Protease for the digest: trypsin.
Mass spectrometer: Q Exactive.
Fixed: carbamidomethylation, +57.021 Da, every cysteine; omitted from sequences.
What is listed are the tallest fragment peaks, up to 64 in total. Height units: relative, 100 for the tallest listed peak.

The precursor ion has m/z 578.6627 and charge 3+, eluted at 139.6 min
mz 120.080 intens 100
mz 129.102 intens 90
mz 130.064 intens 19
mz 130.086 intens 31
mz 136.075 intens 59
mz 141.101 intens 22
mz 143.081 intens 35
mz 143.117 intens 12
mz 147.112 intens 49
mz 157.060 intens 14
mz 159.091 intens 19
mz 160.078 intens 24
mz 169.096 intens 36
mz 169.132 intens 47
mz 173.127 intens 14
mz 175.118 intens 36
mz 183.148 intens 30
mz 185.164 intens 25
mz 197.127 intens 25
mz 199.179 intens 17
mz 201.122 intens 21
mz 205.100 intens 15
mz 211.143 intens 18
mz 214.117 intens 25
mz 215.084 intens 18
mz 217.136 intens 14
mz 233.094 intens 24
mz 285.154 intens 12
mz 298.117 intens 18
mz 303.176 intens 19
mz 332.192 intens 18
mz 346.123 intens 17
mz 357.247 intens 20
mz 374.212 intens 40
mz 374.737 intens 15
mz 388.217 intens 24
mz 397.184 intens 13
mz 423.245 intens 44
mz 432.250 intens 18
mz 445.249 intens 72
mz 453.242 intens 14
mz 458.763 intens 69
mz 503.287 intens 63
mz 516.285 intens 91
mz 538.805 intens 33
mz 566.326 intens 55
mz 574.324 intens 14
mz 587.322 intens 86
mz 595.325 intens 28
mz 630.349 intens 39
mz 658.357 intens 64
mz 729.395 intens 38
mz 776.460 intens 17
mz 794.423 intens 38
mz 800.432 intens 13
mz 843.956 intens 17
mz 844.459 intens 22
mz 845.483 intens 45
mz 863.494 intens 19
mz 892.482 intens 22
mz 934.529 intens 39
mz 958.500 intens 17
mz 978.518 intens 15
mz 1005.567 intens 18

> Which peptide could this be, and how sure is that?
  IPGALNPLSAAAAAAAAAGR (0.90)
  PIGALNPLSAAAAAAAAAGR (0.05)
Two adjacent residues could be the other way round.

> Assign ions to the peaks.
175.118  y(1) +R
303.176  y(3) +AG
374.212  y(4) +A
445.249  y(5) +A
516.285  y(6) +A
587.322  y(7) +A
658.357  y(8) +A
729.395  y(9) +A
800.432  y(10) +A
958.500  y(12) +SA
211.143  b(2) +IP
566.326  b(6)
776.460  b(8) +PL
863.494  b(9) +S
934.529  b(10) +A
1005.567  b(11) +A
845.483  b(9)-H2O
183.148  a(2)
214.117  internal AAA
285.154  internal AAAA
453.242  internal PGALN

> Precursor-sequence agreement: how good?
The calculated m/z equals 578.6601; accordingly, the error equals +4.5 ppm.

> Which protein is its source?
Polypyrimidine tract binding protein 2b (PTBP2, A0A671X588), residues 288 to 307.

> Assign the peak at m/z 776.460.
The peak at m/z 776.460 is the ion b(8), which here means the first 8 residues (IPGALNPL), charge 1+.